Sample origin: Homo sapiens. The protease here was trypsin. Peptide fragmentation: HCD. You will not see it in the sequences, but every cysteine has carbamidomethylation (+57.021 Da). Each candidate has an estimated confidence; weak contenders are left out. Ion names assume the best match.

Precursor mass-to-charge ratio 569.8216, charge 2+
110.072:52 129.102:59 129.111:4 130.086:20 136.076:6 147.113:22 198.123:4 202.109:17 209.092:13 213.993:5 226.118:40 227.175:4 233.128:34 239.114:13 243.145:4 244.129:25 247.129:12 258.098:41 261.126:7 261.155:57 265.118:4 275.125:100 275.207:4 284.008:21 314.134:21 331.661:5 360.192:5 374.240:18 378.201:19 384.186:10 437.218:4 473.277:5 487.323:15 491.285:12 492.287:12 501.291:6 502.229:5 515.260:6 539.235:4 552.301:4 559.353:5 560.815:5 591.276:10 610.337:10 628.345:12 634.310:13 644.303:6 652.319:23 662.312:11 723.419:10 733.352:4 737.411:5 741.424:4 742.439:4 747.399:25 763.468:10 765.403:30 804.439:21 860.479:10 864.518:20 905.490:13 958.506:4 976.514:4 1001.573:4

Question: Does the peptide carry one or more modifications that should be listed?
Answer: No, nothing to report.

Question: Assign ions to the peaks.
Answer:
mz,ion
110.07,Imm-H
129.10,y1-H2O
130.09,y1-NH3
136.08,Imm-Y
147.11,y1
227.18,internal IL
239.11,internal HT
243.15,y2-H2O
244.13,y2-NH3
247.13,a2
261.16,y2
265.12,internal TY
275.13,b2
360.19,internal TYI-H2O
374.24,y3
378.20,internal TYI
487.32,y4
491.29,internal TYIL
492.29,y8-H2O++
501.29,y8++
515.26,internal HTYI
539.24,b4
560.82,parent-H2O++
634.31,b5-H2O
652.32,b5
737.41,a6
747.40,b6-H2O
763.47,y6
765.40,b6
860.48,b7-H2O
864.52,y7
1001.57,y8

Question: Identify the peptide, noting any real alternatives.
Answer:
1. HHTYILINK (0.99)